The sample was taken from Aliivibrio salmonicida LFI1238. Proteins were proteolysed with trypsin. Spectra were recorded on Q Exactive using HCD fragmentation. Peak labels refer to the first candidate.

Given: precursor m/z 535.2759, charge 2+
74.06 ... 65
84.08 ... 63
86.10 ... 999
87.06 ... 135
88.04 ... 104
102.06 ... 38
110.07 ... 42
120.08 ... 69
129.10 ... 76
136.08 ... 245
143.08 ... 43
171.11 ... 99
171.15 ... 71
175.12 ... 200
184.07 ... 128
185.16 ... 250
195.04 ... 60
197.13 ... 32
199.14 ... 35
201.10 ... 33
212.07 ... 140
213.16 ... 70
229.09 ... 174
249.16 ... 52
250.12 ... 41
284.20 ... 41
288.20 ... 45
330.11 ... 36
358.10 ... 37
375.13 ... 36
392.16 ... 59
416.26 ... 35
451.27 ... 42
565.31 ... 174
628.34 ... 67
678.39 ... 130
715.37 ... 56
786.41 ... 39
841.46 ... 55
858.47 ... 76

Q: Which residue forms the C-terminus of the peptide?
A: Residue: arginine (R).

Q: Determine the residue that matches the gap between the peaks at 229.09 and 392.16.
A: The interval measures 163.07 and matches tyrosine (Y), residue mass 163.06.

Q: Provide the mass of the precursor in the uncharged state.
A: 1068.537 Da [(m/z − 1.00728) × 2].

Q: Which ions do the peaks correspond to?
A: 175.12 (y1 +R), 288.20 (y2 +I), 451.27 (y3 +Y), 565.31 (y4 +N), 678.39 (y5 +I), 841.46 (y6 +Y), 229.09 (b2 +NN), 392.16 (b3 +Y), 212.07 (b2-NH3), 375.13 (b3-NH3), 87.06 (a1), 201.10 (a2), 86.10 (immonium L/I), 136.08 (immonium Y)

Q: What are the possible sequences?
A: NNYINYIR
Estimated probability: 99%
Alternative assignments: none found
Probably mixed in: IGLASPDQIR/2 at m/z 535.30, with 171.11 (b2), 284.20 (b3), 416.26 (y3), 628.34 (y5), 715.37 (y6), 786.41 (y7)